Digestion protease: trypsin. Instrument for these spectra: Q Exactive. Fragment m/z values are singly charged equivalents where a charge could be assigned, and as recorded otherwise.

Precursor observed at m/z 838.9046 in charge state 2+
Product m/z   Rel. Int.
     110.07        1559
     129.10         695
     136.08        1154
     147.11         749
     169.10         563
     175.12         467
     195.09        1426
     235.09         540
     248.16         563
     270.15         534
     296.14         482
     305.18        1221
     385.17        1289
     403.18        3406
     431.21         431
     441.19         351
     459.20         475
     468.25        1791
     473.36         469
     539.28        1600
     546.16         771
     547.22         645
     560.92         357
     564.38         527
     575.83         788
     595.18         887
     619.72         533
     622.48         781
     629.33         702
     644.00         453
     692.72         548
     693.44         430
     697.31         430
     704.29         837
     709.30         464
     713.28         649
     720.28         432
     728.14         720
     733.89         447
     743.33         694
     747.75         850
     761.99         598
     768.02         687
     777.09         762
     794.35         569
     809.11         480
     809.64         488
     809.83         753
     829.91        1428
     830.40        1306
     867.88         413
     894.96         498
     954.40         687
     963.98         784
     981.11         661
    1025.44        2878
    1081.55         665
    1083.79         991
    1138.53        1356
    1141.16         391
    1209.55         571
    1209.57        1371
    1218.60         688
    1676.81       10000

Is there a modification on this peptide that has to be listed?
No modification to report.

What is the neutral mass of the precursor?
1675.795 Da, obtained as 2 × (m/z − 1.00728).

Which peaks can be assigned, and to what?
147.11 y_1 +K; 248.16 y_2 +T; 305.18 y_3 +G; 468.25 y_4 +Y; 539.28 y_5 +A; 1081.55 y_10; 1218.60 y_11 +H; 195.09 b_2 +HG; 296.14 b_3 +T; 459.20 b_4 +Y; 697.31 b_6 +HT; 954.40 b_8 +EQ; 1025.44 b_9 +A; 1138.53 b_10 +I; 1209.57 b_11 +A; 129.10 y_1-H2O; 441.19 b_4-H2O; 431.21 a_4; 829.91 p-H2O++; 830.40 p-NH3++; 1676.81 p; 110.07 imm(H); 136.08 imm(Y)

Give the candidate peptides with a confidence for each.
- HGTYHTEQAIAYGTK	confident

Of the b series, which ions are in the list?
b2, b3, b4, b6, b8, b9, b10 and b11.

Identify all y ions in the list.
y1, y2, y3, y4, y5, y10 and y11.